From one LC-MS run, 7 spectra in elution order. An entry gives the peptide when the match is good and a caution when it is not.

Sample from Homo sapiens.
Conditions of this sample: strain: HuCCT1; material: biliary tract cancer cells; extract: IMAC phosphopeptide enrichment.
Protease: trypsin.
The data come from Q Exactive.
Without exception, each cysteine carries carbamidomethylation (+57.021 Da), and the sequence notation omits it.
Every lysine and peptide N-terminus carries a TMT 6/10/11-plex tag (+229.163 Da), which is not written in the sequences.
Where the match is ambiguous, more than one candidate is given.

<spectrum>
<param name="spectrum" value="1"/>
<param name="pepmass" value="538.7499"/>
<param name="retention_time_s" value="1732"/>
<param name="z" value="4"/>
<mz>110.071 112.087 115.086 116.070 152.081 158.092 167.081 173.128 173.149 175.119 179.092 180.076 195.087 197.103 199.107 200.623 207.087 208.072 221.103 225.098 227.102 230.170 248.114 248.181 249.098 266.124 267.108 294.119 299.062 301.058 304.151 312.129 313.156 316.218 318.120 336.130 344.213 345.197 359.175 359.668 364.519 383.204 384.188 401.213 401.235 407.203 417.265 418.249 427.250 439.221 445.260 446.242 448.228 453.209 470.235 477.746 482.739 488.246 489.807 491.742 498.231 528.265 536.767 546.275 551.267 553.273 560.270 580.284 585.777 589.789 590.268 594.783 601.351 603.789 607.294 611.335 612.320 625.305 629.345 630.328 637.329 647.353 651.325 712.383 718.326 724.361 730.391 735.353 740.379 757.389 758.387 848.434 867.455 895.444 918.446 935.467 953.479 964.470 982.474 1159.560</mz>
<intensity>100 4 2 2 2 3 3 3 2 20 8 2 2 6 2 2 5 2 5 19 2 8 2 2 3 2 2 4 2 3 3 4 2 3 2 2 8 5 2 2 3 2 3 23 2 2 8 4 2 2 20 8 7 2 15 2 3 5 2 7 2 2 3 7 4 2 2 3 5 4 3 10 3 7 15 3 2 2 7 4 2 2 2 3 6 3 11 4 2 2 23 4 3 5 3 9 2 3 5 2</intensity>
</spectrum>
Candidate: NTPSQHSHSIQHS(+79.97)PER at M+1
Probability correct: 70%
Competing matches: NTPS(+79.97)Q(+0.98)HSHSIQHSPER, 15%; NTPSQHSHS(+79.97)IQHSPER at M+1, 5%
Ion assignments (first sequence): 110.071 immonium H, 401.213 y3, 175.119 y1, 445.260 b2, 225.098 HS internal, 607.294 y5-H3PO4, 470.235 y4-H3PO4, 594.783 b9-NH3^2, 935.467 y8-H3PO4, 230.170 whole tag, 417.265 a2, 344.213 b1, 629.345 b4, 197.103 HS-CO internal, 207.087 HS-H2O internal, 735.353 y6-H3PO4, 551.267 b8-NH3^2, 294.119 SHS-H2O internal, 312.129 SHS internal, 848.434 y7-H3PO4, 112.087 immonium R-NH3, 536.767 y9-H3PO4^2, 158.092 y1-NH3, 964.470 b7-NH3, 611.335 b4-H2O, 304.151 y5-H3PO4^2, 482.739 b7-NH3^2, 384.188 y3-NH3, 580.284 y10-H3PO4^2, 601.351 a4, 316.218 a1, 612.320 b4-NH3, 651.325 b10-NH3^2, 199.107 TP internal, 1159.560 y10-H3PO4, 266.124 QH internal, 740.379 b5-NH3, 439.221 b6-NH3^2, 427.250 b2-H2O, 227.102 PE internal, 383.204 y3-H2O

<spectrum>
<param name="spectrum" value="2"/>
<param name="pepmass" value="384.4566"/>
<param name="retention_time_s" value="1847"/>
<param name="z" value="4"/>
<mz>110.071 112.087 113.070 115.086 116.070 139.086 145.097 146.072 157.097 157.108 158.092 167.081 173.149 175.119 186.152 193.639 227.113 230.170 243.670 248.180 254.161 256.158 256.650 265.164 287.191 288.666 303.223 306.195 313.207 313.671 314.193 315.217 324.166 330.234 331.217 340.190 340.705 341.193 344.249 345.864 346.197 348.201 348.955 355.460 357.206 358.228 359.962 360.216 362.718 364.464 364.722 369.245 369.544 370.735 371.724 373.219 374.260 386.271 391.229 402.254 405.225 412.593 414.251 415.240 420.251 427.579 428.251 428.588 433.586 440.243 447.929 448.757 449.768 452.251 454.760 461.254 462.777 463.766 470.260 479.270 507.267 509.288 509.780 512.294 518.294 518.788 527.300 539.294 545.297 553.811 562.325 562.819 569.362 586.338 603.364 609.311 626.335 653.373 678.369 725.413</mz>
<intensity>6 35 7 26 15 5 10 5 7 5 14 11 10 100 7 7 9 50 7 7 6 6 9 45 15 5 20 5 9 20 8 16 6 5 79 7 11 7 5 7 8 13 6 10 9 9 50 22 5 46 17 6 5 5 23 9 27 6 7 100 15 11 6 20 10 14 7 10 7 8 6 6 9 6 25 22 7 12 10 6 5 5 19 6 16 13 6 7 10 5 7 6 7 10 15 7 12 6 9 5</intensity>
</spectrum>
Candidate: TAPSRPS(+79.97)PTRR
Probability correct: 98%
Chemical formula: C58[13C]4H109N21[15N]O21P
Share of listed intensity explained: 52%
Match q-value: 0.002
Residues whose order the peaks leave open: P3-S4, P8-R10
Ion assignments: 175.119 y1, 402.254 b2, 331.217 b1, 230.170 whole tag, 359.962 precursor-H3PO4^4, 265.164 y4^2, 112.087 immonium R-NH3, 374.260 a2, 454.760 b7-H3PO4^2, 371.724 b5^2, 360.216 precursor-H3PO4^4 13C, 303.223 a1, 415.240 y3-NH3, 518.294 y9-H3PO4^2, 158.092 y1-NH3, 348.201 y6-H3PO4^2, 420.251 b6^2, 586.338 b4, 313.207 y2-H2O, 256.650 y4-NH3^2, 314.193 y2-NH3, 341.193 PSR internal, 512.294 y4-NH3, 256.158 y4-H2O^2, 254.161 RP internal, 725.413 b5-NH3, 362.718 b5-H2O^2, 553.811 b9-H3PO4^2, 157.108 y1-H2O

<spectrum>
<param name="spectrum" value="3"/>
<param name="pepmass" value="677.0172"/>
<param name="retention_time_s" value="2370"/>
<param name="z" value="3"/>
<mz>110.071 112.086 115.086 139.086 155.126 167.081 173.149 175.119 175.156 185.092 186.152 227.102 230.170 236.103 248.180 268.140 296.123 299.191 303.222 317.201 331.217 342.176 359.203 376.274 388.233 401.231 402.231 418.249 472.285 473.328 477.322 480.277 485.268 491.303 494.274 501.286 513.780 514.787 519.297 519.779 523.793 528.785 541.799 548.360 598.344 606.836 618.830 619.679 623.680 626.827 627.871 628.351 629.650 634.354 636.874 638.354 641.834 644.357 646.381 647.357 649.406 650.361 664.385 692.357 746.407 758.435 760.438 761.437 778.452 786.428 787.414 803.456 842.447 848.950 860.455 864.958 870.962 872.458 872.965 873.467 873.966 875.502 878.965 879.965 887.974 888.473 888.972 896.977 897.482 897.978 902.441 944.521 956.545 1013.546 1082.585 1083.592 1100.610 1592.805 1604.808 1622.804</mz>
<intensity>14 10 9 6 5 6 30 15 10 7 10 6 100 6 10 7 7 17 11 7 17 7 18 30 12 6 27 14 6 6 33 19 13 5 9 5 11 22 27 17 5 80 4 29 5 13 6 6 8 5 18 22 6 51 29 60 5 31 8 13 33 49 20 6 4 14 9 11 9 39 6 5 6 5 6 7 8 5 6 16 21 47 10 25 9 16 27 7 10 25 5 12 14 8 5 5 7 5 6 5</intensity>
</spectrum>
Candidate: TSTQRPSS(+79.97)PETATK
Probability correct: 85%
Competing matches: TSTQRPS(+79.97)SPETATK, 15%
Chemical formula: C76[13C]8H144N21[15N]2O32P
Share of listed intensity explained: 40%
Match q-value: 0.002
Residues whose order the peaks leave open: P6-S7
Ion assignments (first sequence): 230.170 whole tag, 528.785 b8-H3PO4^2, 875.502 y6, 786.428 b5-NH3, 649.406 y4, 477.322 y2, 644.357 precursor-H3PO4^3, 376.274 y1, 548.360 y3, 519.297 b3, 402.231 b5^2, 331.217 b1, 418.249 b2, 647.357 b4, 485.268 b7-H2O^2, 944.521 y7-H3PO4, 303.222 a1, 112.086 immonium R-NH3, 494.274 b7^2, 778.452 y5, 760.438 y5-H2O, 692.357 b11-H3PO4^2, 641.834 b10-H3PO4^2, 501.286 b3-H2O, 491.303 a3, 803.456 b5

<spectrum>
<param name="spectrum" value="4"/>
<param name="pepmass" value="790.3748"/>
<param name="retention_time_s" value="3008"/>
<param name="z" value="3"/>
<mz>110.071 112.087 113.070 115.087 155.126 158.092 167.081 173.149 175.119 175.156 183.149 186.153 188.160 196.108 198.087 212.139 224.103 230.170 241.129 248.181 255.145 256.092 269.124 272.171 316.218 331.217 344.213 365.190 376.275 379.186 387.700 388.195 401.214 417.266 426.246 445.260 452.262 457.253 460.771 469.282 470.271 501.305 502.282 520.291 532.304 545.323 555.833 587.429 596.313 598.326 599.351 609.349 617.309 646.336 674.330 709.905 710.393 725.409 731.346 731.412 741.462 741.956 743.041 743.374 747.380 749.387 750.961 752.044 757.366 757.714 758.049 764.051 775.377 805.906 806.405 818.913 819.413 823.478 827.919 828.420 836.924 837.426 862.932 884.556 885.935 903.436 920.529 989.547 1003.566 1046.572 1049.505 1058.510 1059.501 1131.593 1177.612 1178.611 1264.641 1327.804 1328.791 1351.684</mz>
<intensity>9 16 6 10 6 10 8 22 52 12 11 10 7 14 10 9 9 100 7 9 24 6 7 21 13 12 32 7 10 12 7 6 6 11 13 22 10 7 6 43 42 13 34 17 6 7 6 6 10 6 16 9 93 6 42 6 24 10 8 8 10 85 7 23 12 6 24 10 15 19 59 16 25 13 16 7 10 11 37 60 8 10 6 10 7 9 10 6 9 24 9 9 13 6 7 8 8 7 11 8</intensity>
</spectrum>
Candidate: NTGN(+0.98)GTQS(+79.97)SMGSPLTRPTPR
Probability correct: 90%
Chemical formula: C90[13C]4H159N29[15N]O37PS
Share of listed intensity explained: 50%
Residues whose order the peaks leave open: S8-S12, P13-R16, P17-T18
Ion assignments: 230.170 whole tag, 617.309 b4, 828.420 y16-H3PO4^2 13C, 175.119 y1, 469.282 y8^2, 674.330 b5, 470.271 y4, 827.919 y16-H3PO4^2, 502.282 b3, 344.213 b1, 775.377 b6, 710.393 y6-NH3, 255.145 y2-NH3, 445.260 b2, 272.171 y2, 757.714 precursor-H3PO4^3, 112.087 immonium R-NH3, 757.366 b6-H2O, 316.218 a1, 747.380 a6, 823.478 y7-NH3, 417.266 a2, 452.262 y4-H2O, 158.092 y1-NH3, 920.529 y8-NH3, 903.436 b7, 609.349 y5-NH3, 460.771 y8-NH3^2, 532.304 y10-H2O^2, 646.336 a5

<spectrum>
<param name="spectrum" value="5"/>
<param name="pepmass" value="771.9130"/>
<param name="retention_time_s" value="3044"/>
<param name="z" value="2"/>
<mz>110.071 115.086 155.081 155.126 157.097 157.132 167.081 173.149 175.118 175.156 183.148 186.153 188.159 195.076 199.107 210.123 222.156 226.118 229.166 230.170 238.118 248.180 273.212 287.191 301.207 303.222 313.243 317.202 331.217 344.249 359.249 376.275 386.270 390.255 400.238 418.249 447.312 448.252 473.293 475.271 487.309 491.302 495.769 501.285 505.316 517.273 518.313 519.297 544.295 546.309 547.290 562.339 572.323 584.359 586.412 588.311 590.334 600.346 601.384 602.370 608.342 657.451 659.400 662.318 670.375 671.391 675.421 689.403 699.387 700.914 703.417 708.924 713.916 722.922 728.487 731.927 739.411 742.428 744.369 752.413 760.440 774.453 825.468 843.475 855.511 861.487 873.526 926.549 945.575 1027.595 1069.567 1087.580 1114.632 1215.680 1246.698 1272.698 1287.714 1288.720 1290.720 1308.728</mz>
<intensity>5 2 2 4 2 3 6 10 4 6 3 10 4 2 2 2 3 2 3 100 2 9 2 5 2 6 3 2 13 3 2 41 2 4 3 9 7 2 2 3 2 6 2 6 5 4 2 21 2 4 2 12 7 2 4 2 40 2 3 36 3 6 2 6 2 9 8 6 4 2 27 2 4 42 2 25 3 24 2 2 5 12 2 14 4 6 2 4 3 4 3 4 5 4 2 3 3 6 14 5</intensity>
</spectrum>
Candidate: TSTAIAS(+79.97)PEK
Probability correct: 99%
Chemical formula: C58[13C]8H114N13[15N]2O24P
Share of listed intensity explained: 64%
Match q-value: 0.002
Residues whose order the peaks leave open: none
Ion assignments: 230.170 whole tag, 722.922 precursor-H3PO4^2, 376.275 y1, 590.334 b4, 602.370 y3, 703.417 b5, 742.428 y5-H3PO4, 519.297 b3, 843.475 b7-H3PO4, 331.217 b1, 774.453 b6, 562.339 a4, 418.249 b2, 671.391 y4-H3PO4, 675.421 a5, 572.323 b4-H2O, 303.222 a1, 501.285 b3-H2O, 491.302 a3, 1114.632 y9-H3PO4, 505.316 y2, 926.549 y7-H3PO4, 855.511 y6-H3PO4, 390.255 a2, 1027.595 y8-H3PO4, 1069.567 b9-H3PO4, 400.238 b2-H2O, 487.309 y2-H2O, 584.359 y3-H2O, 359.249 y1-NH3

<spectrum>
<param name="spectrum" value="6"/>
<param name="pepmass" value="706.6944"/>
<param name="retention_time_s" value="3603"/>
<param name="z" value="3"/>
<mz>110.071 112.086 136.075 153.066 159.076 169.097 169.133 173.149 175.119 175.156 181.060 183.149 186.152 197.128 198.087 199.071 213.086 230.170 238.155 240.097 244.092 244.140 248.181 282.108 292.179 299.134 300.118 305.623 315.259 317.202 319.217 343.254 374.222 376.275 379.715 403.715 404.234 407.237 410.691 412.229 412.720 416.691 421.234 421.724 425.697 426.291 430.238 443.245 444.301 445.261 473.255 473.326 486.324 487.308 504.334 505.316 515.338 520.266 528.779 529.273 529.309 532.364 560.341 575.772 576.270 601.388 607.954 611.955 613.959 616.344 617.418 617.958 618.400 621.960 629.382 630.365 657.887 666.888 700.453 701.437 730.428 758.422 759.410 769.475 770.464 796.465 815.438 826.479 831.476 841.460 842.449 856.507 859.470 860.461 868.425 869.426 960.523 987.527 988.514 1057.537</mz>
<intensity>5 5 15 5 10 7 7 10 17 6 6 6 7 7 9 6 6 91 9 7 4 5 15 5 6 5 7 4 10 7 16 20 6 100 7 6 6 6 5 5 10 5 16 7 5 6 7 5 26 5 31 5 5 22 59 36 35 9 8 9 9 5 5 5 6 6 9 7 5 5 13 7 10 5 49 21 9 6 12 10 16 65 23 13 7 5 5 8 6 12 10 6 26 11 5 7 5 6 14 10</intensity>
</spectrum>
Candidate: LTANETQS(+79.97)ASSTLQK at M+1
Probability correct: 35%
Competing matches: LTANETQ(+0.98)SASS(+79.97)TLQK, 20%; LTANETQSAS(+79.97)STLQK at M+1, 15%; LTANETQSASS(+79.97)TLQK at M+1, 15%
Ion assignments (first sequence): 376.275 y1, 230.170 whole tag, 758.422 b5, 504.334 y2, 629.382 b4, 515.338 b3, 444.301 b2, 859.470 b6, 487.308 y2-NH3, 343.254 b1, 730.428 a5, 617.418 y3, 841.460 b6-H2O, 700.453 y4-H2O, 315.259 a1, 842.449 b6-NH3, 701.437 y4-NH3, 831.476 a6, 987.527 b7, 426.291 b2-H2O, 601.388 a4, 486.324 y2-H2O

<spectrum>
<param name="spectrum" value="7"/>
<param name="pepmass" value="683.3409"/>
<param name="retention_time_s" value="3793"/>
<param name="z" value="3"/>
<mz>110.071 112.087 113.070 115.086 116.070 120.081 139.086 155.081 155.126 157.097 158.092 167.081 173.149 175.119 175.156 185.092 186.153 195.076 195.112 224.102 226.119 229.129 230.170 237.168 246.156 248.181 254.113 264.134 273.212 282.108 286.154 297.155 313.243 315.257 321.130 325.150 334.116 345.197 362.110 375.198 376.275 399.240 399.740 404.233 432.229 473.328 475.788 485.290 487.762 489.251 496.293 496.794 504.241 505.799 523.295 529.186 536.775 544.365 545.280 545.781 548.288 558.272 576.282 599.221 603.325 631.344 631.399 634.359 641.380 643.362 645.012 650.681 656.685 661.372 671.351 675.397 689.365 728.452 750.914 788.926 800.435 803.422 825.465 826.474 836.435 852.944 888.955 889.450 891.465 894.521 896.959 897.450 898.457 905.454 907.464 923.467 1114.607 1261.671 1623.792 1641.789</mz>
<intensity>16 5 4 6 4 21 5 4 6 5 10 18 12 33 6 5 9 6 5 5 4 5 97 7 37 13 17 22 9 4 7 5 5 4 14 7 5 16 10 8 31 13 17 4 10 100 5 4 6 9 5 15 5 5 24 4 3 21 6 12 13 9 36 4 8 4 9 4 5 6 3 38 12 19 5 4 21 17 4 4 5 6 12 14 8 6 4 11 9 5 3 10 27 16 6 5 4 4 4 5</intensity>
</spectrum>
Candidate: DSGSLFS(+79.97)PSKEEAR
Probability correct: 90%
Competing matches: DSGSLFSPS(+79.97)KEEAR, 5%
Chemical formula: C79[13C]8H141N20[15N]2O32P
Share of listed intensity explained: 41%
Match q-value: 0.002
Residues whose order the peaks leave open: P8-K10
Ion assignments (first sequence): 230.170 whole tag, 650.681 precursor-H3PO4^3, 246.156 y2, 576.282 b4, 175.119 y1, 523.295 y7^2, 689.365 b5, 120.081 immonium F, 661.372 a5, 905.454 b7-H3PO4, 345.197 b1, 548.288 a4, 158.092 y1-NH3, 432.229 b2, 489.251 b3, 558.272 b4-H2O, 375.198 y3, 836.435 b6, 803.422 y13-H3PO4^2, 852.944 b12-H3PO4^2, 112.087 immonium R-NH3, 229.129 y2-NH3, 800.435 PSKEE internal, 671.351 b5-H2O, 504.241 y4, 631.344 y9-H3PO4^2, 1114.607 y8-H3PO4, 404.233 a2, 1261.671 y9-H3PO4